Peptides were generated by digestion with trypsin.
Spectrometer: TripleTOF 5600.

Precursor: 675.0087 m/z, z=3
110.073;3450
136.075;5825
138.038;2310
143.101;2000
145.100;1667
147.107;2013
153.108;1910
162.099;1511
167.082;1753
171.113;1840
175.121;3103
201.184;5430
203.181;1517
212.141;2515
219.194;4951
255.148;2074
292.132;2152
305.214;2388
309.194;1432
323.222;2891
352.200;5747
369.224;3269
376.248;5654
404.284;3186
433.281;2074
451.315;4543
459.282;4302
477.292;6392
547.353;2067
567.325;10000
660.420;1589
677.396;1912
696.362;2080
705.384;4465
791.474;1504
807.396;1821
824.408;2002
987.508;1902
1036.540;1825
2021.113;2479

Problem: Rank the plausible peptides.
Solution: [iTRAQ8plex]-ATPMPSFYQEPTPPR
Confidence: 99%

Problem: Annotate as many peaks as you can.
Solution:
175.121 y1
369.224 y3
567.325 y5
696.362 y6
987.508 y8
824.408 y14²⁺
376.248 b1
477.292 b2
705.384 b4
1036.540 b7
255.148 y2-NH3
352.200 y3-NH3
807.396 y7-NH3
459.282 b2-H2O
677.396 a4
136.075 imm Y
305.214 intact tag

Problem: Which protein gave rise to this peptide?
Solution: L-ascorbate peroxidase (Ahy_A08g040890, A0A445C0Z0), residues 1517 to 1531; it is shared, with other genes numbering 1.